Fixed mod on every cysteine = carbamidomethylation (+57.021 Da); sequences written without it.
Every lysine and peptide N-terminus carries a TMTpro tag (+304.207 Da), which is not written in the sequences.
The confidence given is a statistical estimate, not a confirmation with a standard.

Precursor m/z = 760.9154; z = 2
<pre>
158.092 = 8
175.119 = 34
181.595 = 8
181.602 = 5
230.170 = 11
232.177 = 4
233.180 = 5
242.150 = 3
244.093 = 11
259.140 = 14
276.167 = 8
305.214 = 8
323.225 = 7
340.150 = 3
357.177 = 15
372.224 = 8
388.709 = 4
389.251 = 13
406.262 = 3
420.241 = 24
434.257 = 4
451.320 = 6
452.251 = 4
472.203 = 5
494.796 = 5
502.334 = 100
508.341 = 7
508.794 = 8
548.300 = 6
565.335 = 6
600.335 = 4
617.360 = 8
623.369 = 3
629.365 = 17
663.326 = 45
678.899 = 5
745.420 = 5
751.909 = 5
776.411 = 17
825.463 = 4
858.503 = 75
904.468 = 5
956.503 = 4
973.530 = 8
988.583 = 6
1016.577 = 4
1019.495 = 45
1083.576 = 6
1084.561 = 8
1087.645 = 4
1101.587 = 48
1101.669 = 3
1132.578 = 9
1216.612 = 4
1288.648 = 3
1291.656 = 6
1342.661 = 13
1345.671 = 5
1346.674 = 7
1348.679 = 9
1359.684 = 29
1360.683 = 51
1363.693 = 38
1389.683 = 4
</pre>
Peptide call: DQDLQDILTR, high, 99%
Modifications: only the fixed ones; Formula: C58[13C]7H110N16[15N]2O23; Monoisotopic mass: 1519.8167 Da; Error: -0.3 ppm; Bond coverage: 9 of 9; Measured neutral mass: 1519.816 Da; Stretches of unproven order: none
Peak labels: {"y1": 175.119, "y2": 276.167, "y3": 389.251, "y4": 502.334, "y5": 617.360, "y6": 745.420, "y7": 858.503, "y8": 973.530, "y9": 1101.587, "b1": 420.241, "b2": 548.300, "b3": 663.326, "b4": 776.411, "b5": 904.468, "b6": 1019.495, "b7": 1132.578, "y1-NH3": 158.092, "y2-NH3": 259.140, "y3-NH3": 372.224, "y5-NH3": 600.335, "y8-NH3": 956.503, "y9-H2O": 1083.576, "y9-NH3": 1084.561, "parent-H2O++": 751.909, "internal LQ": 242.150, "internal QD": 244.093, "internal QDL": 357.177, "internal DLQD": 472.203, "whole tag": 305.214}

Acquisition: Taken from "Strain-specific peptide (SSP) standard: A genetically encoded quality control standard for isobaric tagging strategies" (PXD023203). The sample originates from Mus musculus. The enzyme used for digestion was trypsin. Note that the data were acquired on Orbitrap Eclipse with HCD fragmentation.